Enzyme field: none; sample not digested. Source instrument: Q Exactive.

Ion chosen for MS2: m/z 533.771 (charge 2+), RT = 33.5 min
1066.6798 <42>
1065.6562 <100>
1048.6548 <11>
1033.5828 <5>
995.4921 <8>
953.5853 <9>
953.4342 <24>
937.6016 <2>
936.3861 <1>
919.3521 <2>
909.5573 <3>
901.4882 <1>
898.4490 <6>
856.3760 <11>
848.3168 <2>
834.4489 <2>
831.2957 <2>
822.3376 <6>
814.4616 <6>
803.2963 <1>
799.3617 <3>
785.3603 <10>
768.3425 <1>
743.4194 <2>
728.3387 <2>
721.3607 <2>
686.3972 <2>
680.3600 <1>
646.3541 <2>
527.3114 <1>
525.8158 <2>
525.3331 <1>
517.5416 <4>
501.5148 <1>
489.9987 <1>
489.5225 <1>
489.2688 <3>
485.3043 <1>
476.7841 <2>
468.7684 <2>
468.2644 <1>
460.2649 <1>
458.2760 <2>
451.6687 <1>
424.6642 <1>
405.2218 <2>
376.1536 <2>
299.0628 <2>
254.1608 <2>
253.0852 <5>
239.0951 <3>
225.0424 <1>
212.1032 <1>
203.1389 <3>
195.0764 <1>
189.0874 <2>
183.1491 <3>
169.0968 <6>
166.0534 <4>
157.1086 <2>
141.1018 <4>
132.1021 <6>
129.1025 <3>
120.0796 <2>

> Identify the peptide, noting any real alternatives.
{"APIGPHLQSM[Oxidation]": "almost certain"}

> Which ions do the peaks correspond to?
166.05 y(1), 253.09 y(2), 728.34 y(6), 785.36 y(7), 898.45 y(8), 995.49 y(9), 169.10 b(2), 686.40 b(7), 814.46 b(8), 901.49 b(9), 189.09 y(2)-CH4SO, 721.36 y(7)-CH4SO, 834.45 y(8)-CH4SO, 141.10 a(2)

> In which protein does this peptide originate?
Eukaryotic translation initiation factor 3 subunit A (EIF3A, Q14152), residues 505 to 514.

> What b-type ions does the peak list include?
b2, b7, b8 and b9.

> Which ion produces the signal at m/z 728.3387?
The ion y(6) gives the peak at m/z 728.3387; it corresponds to the last 6 residues (PHLQSM), charge 1+.